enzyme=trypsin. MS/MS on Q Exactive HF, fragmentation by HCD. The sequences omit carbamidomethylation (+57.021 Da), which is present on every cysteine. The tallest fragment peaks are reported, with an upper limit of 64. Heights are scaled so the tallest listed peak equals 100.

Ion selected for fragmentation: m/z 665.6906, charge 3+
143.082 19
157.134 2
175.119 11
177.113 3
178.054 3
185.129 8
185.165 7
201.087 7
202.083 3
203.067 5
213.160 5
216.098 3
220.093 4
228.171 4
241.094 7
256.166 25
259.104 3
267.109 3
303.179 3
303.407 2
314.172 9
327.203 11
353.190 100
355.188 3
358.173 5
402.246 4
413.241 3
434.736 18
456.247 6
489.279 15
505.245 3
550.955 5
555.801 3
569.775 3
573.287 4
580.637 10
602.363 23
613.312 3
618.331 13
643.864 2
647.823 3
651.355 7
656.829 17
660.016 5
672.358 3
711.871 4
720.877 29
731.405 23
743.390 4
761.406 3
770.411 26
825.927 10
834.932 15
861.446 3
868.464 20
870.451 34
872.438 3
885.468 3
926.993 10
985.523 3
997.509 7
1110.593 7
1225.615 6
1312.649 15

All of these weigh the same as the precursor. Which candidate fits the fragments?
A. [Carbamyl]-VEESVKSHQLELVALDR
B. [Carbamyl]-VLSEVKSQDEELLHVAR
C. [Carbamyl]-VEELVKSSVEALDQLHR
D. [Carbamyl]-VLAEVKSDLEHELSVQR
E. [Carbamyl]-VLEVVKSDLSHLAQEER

Choice D ([Carbamyl]-VLAEVKSDLEHELSVQR). Per candidate, the matched b and y ions number 5 for A, 6 for B, 4 for C, 25 for D and 5 for E.

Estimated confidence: 90%
Ions assigned: 143.082 [b1] | 157.134 [LA-CO internal] | 175.119 [y1] | 185.129 [LA internal] | 201.087 [AE internal] | 203.067 [SD internal] | 228.171 [a2] | 256.166 [b2] | 267.109 [EH internal] | 303.179 [y2] | 314.172 [LAE internal] | 327.203 [b3] | 402.246 [y3] | 413.241 [LAEV internal] | 434.736 [y7 2+] | 456.247 [b4] | 489.279 [y4] | 555.801 [y9 2+] | 580.637 [y15 3+] | 602.363 [y5] | 613.312 [y10 2+] | 618.331 [y16 3+] | 647.823 [y11-H2O 2+] | 656.829 [y11 2+] | 660.016 [precursor-NH3 3+] | 711.871 [y12-H2O 2+] | 720.877 [y12 2+] | 731.405 [y6] | 761.406 [y13-H2O 2+] | 770.411 [y13 2+] | 825.927 [y14-H2O 2+] | 834.932 [y14 2+] | 861.446 [y15-H2O 2+] | 868.464 [y7] | 870.451 [y15 2+] | 885.468 [b8] | 926.993 [y16 2+] | 997.509 [y8] | 1110.593 [y9] | 1225.615 [y10] | 1312.649 [y11]